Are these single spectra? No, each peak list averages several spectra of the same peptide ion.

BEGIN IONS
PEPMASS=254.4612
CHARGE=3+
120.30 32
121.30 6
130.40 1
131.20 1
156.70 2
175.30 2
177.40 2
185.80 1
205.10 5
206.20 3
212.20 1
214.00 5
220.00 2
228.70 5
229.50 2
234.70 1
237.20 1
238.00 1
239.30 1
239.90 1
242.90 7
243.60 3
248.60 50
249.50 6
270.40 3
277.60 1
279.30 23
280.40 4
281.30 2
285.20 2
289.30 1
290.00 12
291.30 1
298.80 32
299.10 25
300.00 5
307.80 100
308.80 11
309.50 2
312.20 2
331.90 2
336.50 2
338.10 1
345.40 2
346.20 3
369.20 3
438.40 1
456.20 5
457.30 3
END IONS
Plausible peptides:
* FGTSGHR [near certain]
PTMs: none | Calculated mass: 760.3616 Da | Share of listed intensity explained: 66% | Cleavages seen: 4 of 6 | Protein's organism: Escherichia coli | Residues the ladder does not order: G5-R7
Fragment matches: {"F immonium": 120.30, "b2": 205.10, "y4²⁺": 228.70, "precursor-H2O³⁺": 248.60, "y5²⁺": 279.30, "y6-H2O²⁺": 298.80, "y6²⁺": 307.80, "y3": 369.20, "y4": 456.20}

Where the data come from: The sample material stems from Escherichia coli. Tandem mass spectra were obtained by CID. Fragment tolerance: 0.5 m/z.